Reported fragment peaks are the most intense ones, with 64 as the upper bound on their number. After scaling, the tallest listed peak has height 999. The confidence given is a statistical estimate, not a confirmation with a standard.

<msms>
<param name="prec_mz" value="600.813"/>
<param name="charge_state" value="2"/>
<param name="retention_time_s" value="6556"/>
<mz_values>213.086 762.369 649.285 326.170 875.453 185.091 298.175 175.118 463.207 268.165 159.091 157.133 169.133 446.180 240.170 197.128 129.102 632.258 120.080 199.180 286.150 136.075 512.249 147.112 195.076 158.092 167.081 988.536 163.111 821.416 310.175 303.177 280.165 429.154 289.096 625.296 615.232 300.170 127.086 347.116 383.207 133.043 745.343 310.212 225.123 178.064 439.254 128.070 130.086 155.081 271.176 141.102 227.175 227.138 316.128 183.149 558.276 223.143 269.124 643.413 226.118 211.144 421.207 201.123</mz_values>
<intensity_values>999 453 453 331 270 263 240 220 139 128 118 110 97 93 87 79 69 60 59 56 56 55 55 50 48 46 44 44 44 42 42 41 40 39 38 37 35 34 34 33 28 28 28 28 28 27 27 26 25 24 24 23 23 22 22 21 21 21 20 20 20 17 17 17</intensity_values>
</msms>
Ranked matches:
1. [Delta:H(2)C(2)]-EGLLLWC[Carbamidomethyl]QR 0.90
Modified residues: an acetaldehyde adduct on the N-terminus and carbamidomethylation on C7; Matched intensity: 73%; Cleavages seen: 7 of 8; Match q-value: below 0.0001
Fragment matches: 213.086 = b2, 762.369 = y5, 649.285 = y4, 326.170 = b3, 875.453 = y6, 185.091 = a2, 298.175 = a3, 175.118 = y1, 463.207 = y3, 159.091 = imm W, 446.180 = y3-NH3, 632.258 = y4-NH3, 199.180 = int LL-CO, 286.150 = y2-NH3, 195.076 = b2-H2O, 158.092 = y1-NH3, 988.536 = y7, 303.177 = y2, 289.096 = int C[Carbamidomethyl]Q, 300.170 = int LW, 347.116 = int WC[Carbamidomethyl], 133.043 = imm C(cam), 745.343 = y5-NH3, 439.254 = b4, 128.070 = a1, 227.175 = int LL

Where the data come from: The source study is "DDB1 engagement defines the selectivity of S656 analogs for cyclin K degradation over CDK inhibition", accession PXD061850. The sample under study is from Homo sapiens. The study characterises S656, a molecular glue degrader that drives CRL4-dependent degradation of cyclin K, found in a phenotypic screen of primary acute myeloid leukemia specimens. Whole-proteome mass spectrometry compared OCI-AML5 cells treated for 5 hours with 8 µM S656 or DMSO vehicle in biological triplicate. The peptides come from proteins digested with trypsin. Setup: Q Exactive HF, HCD.